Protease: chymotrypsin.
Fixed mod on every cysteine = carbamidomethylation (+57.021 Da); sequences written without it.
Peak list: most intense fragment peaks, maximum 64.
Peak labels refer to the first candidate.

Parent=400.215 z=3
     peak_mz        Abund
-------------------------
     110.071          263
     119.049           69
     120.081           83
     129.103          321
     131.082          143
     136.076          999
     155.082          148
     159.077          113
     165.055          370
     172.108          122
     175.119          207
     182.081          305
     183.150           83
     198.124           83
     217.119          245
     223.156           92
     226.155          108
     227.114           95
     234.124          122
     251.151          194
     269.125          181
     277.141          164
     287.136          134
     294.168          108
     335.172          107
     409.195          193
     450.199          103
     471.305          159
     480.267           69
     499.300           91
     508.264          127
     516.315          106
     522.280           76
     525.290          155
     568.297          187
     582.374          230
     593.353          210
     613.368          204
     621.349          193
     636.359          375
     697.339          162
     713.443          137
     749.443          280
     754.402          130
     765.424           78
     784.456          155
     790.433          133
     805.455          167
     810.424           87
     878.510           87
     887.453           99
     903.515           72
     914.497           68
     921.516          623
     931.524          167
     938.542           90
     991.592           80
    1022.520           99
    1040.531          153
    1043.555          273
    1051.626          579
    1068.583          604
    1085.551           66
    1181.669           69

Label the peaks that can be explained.
y1 182.081
y4 450.199
y9 1085.551
b2 251.151
b4 522.280
b5 621.349
b6 749.443
b8 903.515
a2 223.156
a5 593.353
int. PGN 269.125
int. HRD 409.195
int. RDVK 499.300
int. HRDV 508.264
H immonium 110.071
Y immonium 136.076

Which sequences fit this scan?
LHRDVKPGNY (prob. 0.99)

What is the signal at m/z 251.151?
mz=251.151; ion=b2; description=the first 2 residues (LH), charge 1+

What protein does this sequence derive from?
non-specific serine/threonine protein kinase (C08F8.6, Q17825), residues 134 to 143; number of other genes with the same peptide: 4.